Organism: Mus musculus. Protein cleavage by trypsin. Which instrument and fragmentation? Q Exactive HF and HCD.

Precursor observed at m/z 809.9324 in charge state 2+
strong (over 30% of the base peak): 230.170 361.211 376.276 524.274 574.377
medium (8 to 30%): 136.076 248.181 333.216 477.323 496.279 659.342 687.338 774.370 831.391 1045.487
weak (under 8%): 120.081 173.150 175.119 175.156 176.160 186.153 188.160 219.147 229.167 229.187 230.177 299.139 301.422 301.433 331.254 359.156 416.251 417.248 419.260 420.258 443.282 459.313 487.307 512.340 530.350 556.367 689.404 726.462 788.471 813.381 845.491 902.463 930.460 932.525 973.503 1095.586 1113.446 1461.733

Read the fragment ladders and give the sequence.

The precursor m/z of 809.9324 at charge 2+ translates to a neutral mass of 1617.850 Da.

y fragments, read from the C-terminus, starting with one water and one proton (19.018):
y1 376.276: +357.258 = K(+229.16)
y2 477.323: +101.047 = T
y3 574.377: +97.054 = P
y4 689.404: +115.027 = D
y5 788.471: +99.067 = V
y6 845.491: +57.020 = G
y7 932.525: +87.034 = S
y8 1095.586: +163.061 = Y
Going from the last y ion to the whole peptide (MH+): 523.27 = a gap (could be F + M(+15.99), or M + Y, after taking off the terminal +229.16, in either order)

b series, read from the N-terminus, beginning at a proton (1.007):
b1 361.211: +360.204 = M with the terminal +229.16
b2 524.274: +163.063 = Y
b3 687.338: +163.064 = Y
b4 774.370: +87.032 = S
b5 831.391: +57.021 = G
b6 930.460: +99.069 = V
b7 1045.487: +115.027 = D
Mass difference, last b ion to MH+ minus H2O: 555.36 = unidentified residues

Answer: the peptide is (+229.16)-MYYSGVDPTK(+229.16), with calculated mass 1617.848 Da.

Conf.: very strong
Assigned peaks:
mz,ion
136.076,imm(Y)
230.170,intact tag
333.216,a1
359.156,int(SGVD)
361.211,b1
376.276,y1
459.313,y2-H2O
477.323,y2
496.279,a2
524.274,b2
556.367,y3-H2O
574.377,y3
659.342,a3
687.338,b3
689.404,y4
774.370,b4
788.471,y5
813.381,b5-H2O
831.391,b5
845.491,y6
902.463,a6
930.460,b6
932.525,y7
1045.487,b7
1095.586,y8